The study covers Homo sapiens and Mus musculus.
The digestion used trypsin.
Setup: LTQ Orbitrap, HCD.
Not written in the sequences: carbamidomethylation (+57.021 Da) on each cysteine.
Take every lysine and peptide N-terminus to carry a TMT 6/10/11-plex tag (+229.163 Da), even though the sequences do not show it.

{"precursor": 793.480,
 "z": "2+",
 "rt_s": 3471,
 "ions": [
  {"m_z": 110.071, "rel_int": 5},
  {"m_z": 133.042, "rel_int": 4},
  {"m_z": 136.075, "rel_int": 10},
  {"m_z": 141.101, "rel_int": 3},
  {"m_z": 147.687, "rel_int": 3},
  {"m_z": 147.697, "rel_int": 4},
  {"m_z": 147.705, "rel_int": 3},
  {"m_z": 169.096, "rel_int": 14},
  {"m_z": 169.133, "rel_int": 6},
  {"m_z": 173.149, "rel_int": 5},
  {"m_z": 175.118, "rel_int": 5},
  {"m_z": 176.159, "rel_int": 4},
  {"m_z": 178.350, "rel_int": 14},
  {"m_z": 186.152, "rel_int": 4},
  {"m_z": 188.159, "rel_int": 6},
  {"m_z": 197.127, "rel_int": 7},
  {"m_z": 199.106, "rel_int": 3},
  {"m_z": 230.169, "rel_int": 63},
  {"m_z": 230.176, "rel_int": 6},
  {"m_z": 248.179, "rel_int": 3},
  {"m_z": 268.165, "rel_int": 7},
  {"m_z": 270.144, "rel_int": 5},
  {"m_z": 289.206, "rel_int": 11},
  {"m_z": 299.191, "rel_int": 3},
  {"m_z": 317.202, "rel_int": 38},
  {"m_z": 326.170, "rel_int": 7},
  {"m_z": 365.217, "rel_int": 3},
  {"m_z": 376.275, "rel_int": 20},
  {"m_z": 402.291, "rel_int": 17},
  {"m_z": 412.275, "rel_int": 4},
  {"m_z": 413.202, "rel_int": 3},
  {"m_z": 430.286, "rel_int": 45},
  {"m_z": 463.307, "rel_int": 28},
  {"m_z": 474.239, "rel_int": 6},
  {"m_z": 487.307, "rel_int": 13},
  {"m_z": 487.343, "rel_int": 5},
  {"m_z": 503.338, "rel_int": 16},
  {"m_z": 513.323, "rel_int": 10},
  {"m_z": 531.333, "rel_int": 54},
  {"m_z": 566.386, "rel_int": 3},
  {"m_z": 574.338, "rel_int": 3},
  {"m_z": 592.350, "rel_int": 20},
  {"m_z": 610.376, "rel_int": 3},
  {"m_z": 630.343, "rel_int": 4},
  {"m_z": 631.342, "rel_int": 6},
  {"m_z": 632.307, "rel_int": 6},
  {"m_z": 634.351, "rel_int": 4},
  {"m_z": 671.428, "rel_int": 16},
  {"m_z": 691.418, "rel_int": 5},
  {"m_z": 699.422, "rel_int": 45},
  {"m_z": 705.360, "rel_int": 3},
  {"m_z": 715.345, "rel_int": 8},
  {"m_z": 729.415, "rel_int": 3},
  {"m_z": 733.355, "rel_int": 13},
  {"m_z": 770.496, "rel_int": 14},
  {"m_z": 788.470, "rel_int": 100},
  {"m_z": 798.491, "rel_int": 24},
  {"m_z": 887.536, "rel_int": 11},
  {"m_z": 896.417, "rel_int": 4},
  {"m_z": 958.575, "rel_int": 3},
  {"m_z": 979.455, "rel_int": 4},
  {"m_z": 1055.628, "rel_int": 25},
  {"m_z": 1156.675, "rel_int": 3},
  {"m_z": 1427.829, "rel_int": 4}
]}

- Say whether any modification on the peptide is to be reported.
  None to report.

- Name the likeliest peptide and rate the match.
  SLTPAVPVESK
Posterior probability: 99%

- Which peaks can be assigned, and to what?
  y5 (788.470), cleaved tag (230.169), b3 (531.333), b5 (699.422), b2 (430.286), b1 (317.202), y2 (463.307), y8 (1055.628), b6 (798.491), y1 (376.275), y3 (592.350), a2 (402.291), a5 (671.428), a3 (503.338), a6 (770.496), int(PA) (169.096), y6 (887.536), a1 (289.206), b3-H2O (513.323), int(PAV) (268.165), int(VP) (197.127), int(PVE) (326.170), int(VP-CO) (169.133), y4 (691.418), int(TPA) (270.144), b2-H2O (412.275), y9 (1156.675), int(PVES) (413.202), b4-H2O (610.376), y7 (958.575), int(PA-CO) (141.101), y3-H2O (574.338), int(TP) (199.106), int(PAVP) (365.217)

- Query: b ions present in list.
  b1, b2, b3, b5 and b6.